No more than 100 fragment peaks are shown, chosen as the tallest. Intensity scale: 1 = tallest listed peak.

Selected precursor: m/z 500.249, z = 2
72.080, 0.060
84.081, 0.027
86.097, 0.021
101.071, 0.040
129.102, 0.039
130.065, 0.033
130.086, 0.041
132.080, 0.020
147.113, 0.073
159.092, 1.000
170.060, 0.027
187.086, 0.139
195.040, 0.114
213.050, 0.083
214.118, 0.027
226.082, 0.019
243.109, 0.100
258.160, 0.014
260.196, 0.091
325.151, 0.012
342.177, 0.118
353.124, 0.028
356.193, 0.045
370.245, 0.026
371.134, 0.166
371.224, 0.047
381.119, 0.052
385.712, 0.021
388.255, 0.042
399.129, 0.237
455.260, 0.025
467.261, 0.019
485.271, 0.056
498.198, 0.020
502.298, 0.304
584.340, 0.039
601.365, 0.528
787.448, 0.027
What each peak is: 72.08 is immonium V; 84.08 is immonium K-NH3; 86.10 is immonium L/I; 101.07 is immonium Q; 129.10 is y1-H2O; 130.09 is y1-NH3; 147.11 is y1; 159.09 is immonium W; 195.04 is b2-H2O; 213.05 is b2; 214.12 is internal VN; 243.11 is internal NQ; 260.20 is y2; 342.18 is internal VNQ; 356.19 is internal NQL; 370.25 is y3-H2O; 371.13 is a3; 371.22 is y3-NH3; 381.12 is b3-H2O; 385.71 is y6-NH3++; 388.26 is y3; 399.13 is b3; 455.26 is internal VNQL; 485.27 is y4-NH3; 498.20 is b4; 502.30 is y4; 584.34 is y5-NH3; 601.37 is y5; 787.45 is y6
Sequences that fit:
- DN(-nh3)WVNQLK, probability 75%
Observed mass: 998.483 Da

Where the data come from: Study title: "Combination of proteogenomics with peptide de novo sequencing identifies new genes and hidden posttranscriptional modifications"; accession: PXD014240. Origin (species): Sordaria macrospora. Conditions of this sample: strain: R19027 (wild type); genotype: wild type; genome: PRJNA391581; material: mycelium; time: 7 days; medium: BMM liquid medium; method: trypsin digestion, pH 8. Proteins were proteolysed with trypsin.